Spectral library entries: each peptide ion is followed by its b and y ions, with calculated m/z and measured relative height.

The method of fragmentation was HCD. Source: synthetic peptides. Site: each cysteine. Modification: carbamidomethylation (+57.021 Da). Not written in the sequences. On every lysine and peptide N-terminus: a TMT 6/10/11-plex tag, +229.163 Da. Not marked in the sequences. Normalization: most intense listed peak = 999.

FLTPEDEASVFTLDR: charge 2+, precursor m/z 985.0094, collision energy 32
591.370  999 b_3 / 1378.649  759 y_12 /
377.239  719 b_1 / 490.323  719 b_2 /
175.119  669 y_1 / 1037.526  390 y_9 /
932.493  320 b_6 / 1479.696  250 y_13 /
1592.780  230 y_14 / 908.484  170 y_8 /
1152.553  110 y_10 / 651.346  90 y_5 /
817.466  90 b_5 / 1061.535  90 b_7 /
1794.900  90 b_14 / 1219.604  80 b_9 /
837.446  70 y_7 / 504.278  60 y_4 /
1132.572  60 b_8 / 1318.673  60 b_10 /
290.146  40 y_2 / 403.230  40 y_3 /
1465.741  40 b_11 / 689.828  30 y_12 2+ /
750.414  30 y_6 / 1281.596  30 y_11 /
1566.789  20 b_12 / 740.352  10 y_13 2+

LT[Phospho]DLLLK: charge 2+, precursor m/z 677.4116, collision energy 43
376.276  999 y_1 / 489.360  609 y_2 /
343.254  490 b_1 / 715.528  440 y_4 /
602.444  340 y_3 / 830.555  160 y_5 /
639.295  120 b_3 / 752.379  50 b_4 /
865.463  50 b_5 / 524.268  30 b_2

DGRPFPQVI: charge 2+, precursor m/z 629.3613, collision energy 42
345.197  999 b_1 / 913.525  719 y_8 /
514.280  320 b_7 2+ / 456.282  220 y_4 /
231.170  140 y_2 / 401.724  80 b_5 2+ /
132.102  70 y_1 / 655.372  70 b_4 /
402.219  60 b_2 / 700.403  60 y_6 /
450.250  50 b_6 2+ / 563.814  40 b_8 2+ /
359.229  30 y_3 / 899.494  30 b_6 /
1027.552  30 b_7 / 328.190  20 b_4 2+

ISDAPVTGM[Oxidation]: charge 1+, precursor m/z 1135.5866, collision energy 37
545.313  999 b_3 / 616.350  280 b_4 /
343.254  180 b_1 / 713.403  100 b_5 /
430.286  90 b_2 / 812.472  60 b_6 /
166.053  30 y_1 / 324.122  30 y_3 /
520.244  30 y_5 / 223.075  20 y_2 /
913.519  20 b_7 / 970.541  10 b_8

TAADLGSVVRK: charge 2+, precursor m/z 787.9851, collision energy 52
588.319  999 b_4 / 331.218  959 b_1 /
376.276  849 y_1 / 402.255  440 b_2 /
473.292  230 b_3 / 845.457  190 b_7 /
701.403  150 b_5 / 758.425  130 b_6 /
987.651  130 y_7 / 532.377  60 y_2

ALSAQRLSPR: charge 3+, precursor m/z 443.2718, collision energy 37
472.288  999 y_4 / 175.119  898 y_1 /
501.323  830 b_3 / 528.822  677 b_8 2+ /
428.764  559 b_6 2+ / 272.172  542 y_2 /
301.207  491 b_1 / 414.291  457 b_2 /
572.361  457 b_4 / 359.204  390 y_3 /
700.419  169 b_5 / 457.762  119 y_8 2+ /
485.306  119 b_7 2+ / 314.698  51 y_5 2+ /
378.727  51 y_6 2+ / 756.448  51 y_6 /
827.485  51 y_7 / 856.520  51 b_6 /
236.648  34 y_4 2+

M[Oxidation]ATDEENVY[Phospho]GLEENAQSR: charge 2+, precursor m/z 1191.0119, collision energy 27
664.317  999 b_4 / 575.290  430 y_5 /
377.206  410 b_1 / 1717.707  390 y_14 /
704.332  380 y_6 / 793.360  330 b_5 /
1135.514  320 b_8 / 175.119  300 y_1 /
922.403  290 b_6 / 1246.510  280 y_10 /
1003.480  270 y_9 / 1459.621  220 y_12 /
390.210  210 y_3 / 448.243  210 b_2 /
262.151  200 y_2 / 461.247  200 y_4 /
833.375  190 y_7 / 1378.544  190 b_9 /
1036.445  180 b_7 / 1548.649  140 b_11

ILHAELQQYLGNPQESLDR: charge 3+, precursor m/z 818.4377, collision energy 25
581.843  999 b_8 2+ / 663.374  869 b_9 2+ /
1015.480  609 y_9 / 844.416  500 y_7 /
517.813  470 b_7 2+ / 719.916  310 b_10 2+ /
1128.564  290 y_10 / 397.242  270 b_5 2+ /
805.449  250 b_12 2+ / 453.784  230 b_6 2+ /
1291.628  190 y_11 / 748.427  170 b_11 2+ /
422.712  140 y_7 2+ / 958.459  140 y_8 /
906.561  130 b_6 / 793.477  120 b_5 /
1034.620  100 b_7 / 490.262  90 y_4 /
1419.686  90 y_12 / 175.119  70 y_1 /
593.397  70 b_3 / 619.305  60 y_5 /
290.146  40 y_2 / 297.202  40 b_3 2+ /
1162.678  40 b_8 / 332.721  30 b_4 2+ /
456.338  30 b_2 / 479.733  30 y_8 2+ /
564.786  30 y_10 2+ / 646.318  30 y_11 2+ /
747.363  30 y_6 / 982.526  30 b_15 2+ /
403.230  20 y_3 / 710.347  20 y_12 2+ /
774.376  20 y_13 2+ / 1140.097  20 b_18 2+ /
1325.741  20 b_9 / 1547.745  20 y_13 /
1609.890  20 b_12 / 343.254  10 b_1 /
918.004  10 b_14 2+ / 1438.826  10 b_10

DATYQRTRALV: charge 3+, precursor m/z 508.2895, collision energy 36
517.282  999 b_3 / 589.836  829 y_10 2+ /
559.356  619 y_5 / 680.345  350 b_4 /
416.234  340 b_2 / 458.309  310 y_4 /
345.197  260 b_1 / 482.756  150 b_6 2+ /
808.404  130 b_5 / 533.280  100 b_7 2+ /
554.317  40 y_9 2+ / 1065.553  40 b_7 /
358.232  30 y_6 2+ / 422.262  30 y_7 2+ /
503.793  30 y_8 2+